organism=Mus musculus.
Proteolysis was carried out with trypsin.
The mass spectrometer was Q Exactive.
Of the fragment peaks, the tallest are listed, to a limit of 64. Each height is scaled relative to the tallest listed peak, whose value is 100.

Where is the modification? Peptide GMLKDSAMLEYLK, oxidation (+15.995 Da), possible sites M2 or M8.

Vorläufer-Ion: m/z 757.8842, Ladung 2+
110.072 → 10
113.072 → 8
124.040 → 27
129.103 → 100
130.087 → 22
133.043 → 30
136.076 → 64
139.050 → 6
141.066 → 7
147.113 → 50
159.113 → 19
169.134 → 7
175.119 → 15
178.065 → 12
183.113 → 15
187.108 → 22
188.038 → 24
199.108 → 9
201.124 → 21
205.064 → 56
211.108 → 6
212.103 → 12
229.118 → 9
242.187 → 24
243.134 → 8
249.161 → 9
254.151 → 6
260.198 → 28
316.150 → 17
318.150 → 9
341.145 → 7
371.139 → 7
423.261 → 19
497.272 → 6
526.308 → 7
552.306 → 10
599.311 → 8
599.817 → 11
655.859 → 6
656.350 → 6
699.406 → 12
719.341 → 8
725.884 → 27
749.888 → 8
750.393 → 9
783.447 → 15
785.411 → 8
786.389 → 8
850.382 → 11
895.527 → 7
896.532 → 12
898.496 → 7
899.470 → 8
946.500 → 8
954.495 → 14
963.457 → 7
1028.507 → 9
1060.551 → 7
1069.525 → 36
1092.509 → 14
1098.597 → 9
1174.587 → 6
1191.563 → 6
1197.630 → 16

The evidence from b2 at 205.064, y9 at 1069.525 and y10 at 1197.630 fits M2 and not M8. M2 is the site: GM(+15.99)LKDSAMLEYLK.

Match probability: 99%
Peak annotations: 147.113 = y1, 260.198 = y2, 423.261 = y3, 552.306 = y4, 954.495 = y8, 1069.525 = y9, 1197.630 = y10, 599.311 = y10^2, 655.859 = y11^2, 205.064 = b2, 318.150 = b3, 719.341 = b7, 850.382 = b8, 1092.509 = b10, 129.103 = y1-H2O, 130.087 = y1-NH3, 242.187 = y2-H2O, 141.066 = b2-CH4SO, 254.151 = b3-CH4SO, 497.272 = b5-CH4SO, 786.389 = b8-CH4SO, 899.470 = b9-CH4SO, 1028.507 = b10-CH4SO, 725.884 = prec-CH4SO^2, 136.076 = immonium Y, 599.817 = y10^2+i